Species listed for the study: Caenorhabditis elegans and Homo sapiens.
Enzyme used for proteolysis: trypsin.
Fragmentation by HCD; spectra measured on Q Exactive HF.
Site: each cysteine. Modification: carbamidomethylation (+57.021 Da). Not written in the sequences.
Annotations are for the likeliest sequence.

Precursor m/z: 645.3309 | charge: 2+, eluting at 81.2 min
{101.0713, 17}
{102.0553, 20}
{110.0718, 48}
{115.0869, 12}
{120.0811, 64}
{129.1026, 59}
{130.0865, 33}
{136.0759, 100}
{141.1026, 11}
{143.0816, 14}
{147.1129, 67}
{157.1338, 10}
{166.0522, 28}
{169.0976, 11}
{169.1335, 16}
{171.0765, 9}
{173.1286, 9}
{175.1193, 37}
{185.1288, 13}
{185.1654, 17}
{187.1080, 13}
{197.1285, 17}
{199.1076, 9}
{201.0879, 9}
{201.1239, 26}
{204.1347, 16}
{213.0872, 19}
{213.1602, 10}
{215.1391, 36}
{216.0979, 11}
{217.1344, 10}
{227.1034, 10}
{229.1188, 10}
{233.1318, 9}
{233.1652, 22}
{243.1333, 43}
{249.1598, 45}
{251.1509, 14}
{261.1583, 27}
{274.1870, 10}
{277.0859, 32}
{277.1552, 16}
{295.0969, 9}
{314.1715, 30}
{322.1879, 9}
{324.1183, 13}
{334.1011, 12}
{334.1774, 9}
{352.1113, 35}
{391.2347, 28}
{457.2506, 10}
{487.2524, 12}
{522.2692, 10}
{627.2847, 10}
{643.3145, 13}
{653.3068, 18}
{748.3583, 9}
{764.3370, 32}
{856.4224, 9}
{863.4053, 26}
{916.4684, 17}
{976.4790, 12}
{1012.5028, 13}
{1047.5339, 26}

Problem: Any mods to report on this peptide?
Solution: None.

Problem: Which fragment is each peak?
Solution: 175.12 y1 +R, 764.34 y6, 863.41 y7 +V, 1047.53 y9 +AL, 243.13 b2 +IE, 314.17 b3 +A, 215.14 a2, 102.06 immonium E

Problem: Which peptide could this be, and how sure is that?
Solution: IEALVNMNTER (confident, 99%)